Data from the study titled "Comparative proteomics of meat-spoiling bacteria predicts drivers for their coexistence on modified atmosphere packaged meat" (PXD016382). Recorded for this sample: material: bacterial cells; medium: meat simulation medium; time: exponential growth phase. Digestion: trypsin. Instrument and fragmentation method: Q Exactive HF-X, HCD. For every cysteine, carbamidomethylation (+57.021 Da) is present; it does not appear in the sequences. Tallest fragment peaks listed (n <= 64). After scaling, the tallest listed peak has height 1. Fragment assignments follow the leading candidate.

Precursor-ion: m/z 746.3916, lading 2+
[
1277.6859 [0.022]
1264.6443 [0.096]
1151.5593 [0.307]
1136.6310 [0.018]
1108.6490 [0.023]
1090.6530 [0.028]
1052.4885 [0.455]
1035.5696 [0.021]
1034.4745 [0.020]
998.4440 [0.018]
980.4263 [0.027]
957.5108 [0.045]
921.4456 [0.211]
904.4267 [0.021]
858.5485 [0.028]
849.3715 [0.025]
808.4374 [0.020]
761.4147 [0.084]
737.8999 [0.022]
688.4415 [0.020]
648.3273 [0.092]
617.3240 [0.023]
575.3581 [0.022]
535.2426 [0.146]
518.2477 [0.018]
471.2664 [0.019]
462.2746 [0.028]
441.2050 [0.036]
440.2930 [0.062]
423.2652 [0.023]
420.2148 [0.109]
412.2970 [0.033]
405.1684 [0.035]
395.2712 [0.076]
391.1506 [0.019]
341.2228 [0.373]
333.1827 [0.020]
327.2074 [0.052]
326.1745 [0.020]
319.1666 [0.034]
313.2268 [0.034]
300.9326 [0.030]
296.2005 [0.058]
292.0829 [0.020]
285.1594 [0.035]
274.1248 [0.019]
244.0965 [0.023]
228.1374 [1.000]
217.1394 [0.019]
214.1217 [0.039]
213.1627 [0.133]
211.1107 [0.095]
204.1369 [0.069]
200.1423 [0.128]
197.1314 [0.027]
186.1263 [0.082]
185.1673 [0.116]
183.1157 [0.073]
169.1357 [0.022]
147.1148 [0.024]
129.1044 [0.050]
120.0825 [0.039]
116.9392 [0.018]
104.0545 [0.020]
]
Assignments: {"y1": 147.1148, "y2": 204.1369, "y3": 319.1666, "y4": 420.2148, "y5": 535.2426, "y6": 648.3273, "y7": 761.4147, "y8": 921.4456, "y9": 1052.4885, "y10": 1151.5593, "y11": 1264.6443, "b2": 228.1374, "b3": 341.2228, "b4": 440.2930, "y1-H2O": 129.1044, "y2-H2O": 186.1263, "y8-NH3": 904.4267, "y9-H2O": 1034.4745, "b2-NH3": 211.1107, "b4-NH3": 423.2652, "a2": 200.1423, "a3": 313.2268, "a4": 412.2970, "internal IV-CO": 185.1673, "internal IV": 213.1627, "internal CL": 274.1248, "internal MC": 292.0829, "internal NIV": 327.2074, "internal VMC": 391.1506, "internal MCL": 405.1684, "immonium M": 104.0545}
Suggested sequence: LNIVMCLLDTDGK
ID confidence: 0.99
Alternatives: -
Elemental formula: C63H110N16O21S2; Theoretical neutral mass: 1490.7473 Da; Precursor error: +14.3 ppm; Matched intensity: 80%; Measured neutral mass: 1490.769 Da; Residues whose order the peaks leave open: L1-N2